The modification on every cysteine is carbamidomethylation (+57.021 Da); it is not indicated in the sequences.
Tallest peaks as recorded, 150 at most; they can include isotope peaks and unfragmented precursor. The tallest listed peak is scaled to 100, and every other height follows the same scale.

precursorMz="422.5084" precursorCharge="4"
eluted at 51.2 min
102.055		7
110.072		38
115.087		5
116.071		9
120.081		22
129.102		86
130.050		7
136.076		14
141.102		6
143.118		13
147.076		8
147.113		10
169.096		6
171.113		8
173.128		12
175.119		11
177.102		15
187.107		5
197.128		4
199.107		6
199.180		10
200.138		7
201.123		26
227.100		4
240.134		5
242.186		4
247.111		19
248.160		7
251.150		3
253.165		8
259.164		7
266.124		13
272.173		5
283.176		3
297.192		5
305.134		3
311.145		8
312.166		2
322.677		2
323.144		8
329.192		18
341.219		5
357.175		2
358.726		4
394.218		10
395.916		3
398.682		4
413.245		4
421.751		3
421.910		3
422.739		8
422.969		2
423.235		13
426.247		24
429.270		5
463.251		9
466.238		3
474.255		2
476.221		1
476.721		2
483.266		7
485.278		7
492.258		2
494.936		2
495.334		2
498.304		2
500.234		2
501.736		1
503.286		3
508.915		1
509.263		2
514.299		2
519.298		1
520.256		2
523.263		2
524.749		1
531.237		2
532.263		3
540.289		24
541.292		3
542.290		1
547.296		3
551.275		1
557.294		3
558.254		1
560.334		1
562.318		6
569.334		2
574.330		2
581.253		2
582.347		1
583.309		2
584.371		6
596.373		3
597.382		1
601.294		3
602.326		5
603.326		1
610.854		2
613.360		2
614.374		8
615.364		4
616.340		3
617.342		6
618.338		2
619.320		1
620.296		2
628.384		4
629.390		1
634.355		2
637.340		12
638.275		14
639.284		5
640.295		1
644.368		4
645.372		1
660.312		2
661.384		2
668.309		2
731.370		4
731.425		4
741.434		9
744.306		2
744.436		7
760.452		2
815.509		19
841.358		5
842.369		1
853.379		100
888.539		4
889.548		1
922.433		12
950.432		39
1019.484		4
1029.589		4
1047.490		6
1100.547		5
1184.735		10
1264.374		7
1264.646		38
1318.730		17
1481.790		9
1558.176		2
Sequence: KATTTPAKKVVVSQTK
ID confidence: 90%
Chemical formula: C74H135N21O23
Theoretical neutral mass: 1686.0040 Da
Protein's organism: Mus musculus
Precursor neutral mass: 1686.004 Da
Fragment ions:
y2-NH3 2+	116.071
y1-H2O	129.102
y1	147.113
b2	200.138
y2	248.160
b3-H2O	283.176
y12 3+	429.270
y4	463.251
b5-H2O	485.278
b5	503.286
b15 3+	514.299
y5	562.318
b6-NH3	583.309
y6-NH3	644.368
y6-NH3 13C	645.372
y6	661.384
y14 2+	744.436
y7	760.452
y8	888.539
y8 13C	889.548
y11	1184.735

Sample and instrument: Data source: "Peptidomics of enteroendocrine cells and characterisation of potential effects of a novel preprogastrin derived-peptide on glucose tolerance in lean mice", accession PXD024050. Sample from Mus musculus. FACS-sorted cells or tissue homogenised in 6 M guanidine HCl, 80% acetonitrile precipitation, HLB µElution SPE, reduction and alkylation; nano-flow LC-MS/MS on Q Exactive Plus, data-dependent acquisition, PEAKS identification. The analysis was done without digesting the sample with a protease.